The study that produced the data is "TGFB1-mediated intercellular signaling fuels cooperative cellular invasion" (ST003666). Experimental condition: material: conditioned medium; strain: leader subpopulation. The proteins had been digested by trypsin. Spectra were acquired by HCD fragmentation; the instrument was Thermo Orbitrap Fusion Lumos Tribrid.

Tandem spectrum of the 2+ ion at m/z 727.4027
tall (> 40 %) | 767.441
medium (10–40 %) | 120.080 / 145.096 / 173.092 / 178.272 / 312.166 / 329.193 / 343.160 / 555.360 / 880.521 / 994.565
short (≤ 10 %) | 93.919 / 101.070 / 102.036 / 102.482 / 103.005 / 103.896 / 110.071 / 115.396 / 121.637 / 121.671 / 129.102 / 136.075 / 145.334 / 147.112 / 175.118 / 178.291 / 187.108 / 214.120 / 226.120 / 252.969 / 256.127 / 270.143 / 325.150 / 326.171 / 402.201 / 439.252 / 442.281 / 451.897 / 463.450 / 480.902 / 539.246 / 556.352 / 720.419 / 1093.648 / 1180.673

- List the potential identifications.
  TATSVNIPDLLPGR [near certain, 99%]

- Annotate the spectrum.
  145.10 a2; 173.09 b2; 175.12 y1; 187.11 internal-SV; 214.12 internal-VN; 256.13 b3-18; 312.17 y3-17; 326.17 internal-IPD; 329.19 y3; 343.16 b4-18; 402.20 internal-TSVN; 439.25 internal-IPDL; 442.28 y4; 555.36 y5; 767.44 y7; 880.52 y8; 994.57 y9; 1093.65 y10; 1180.67 y11

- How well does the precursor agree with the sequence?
  Error -1.9 ppm vs. calculated m/z 727.4041.

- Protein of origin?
  Fibronectin (FN1, P02751), residues 771 to 784.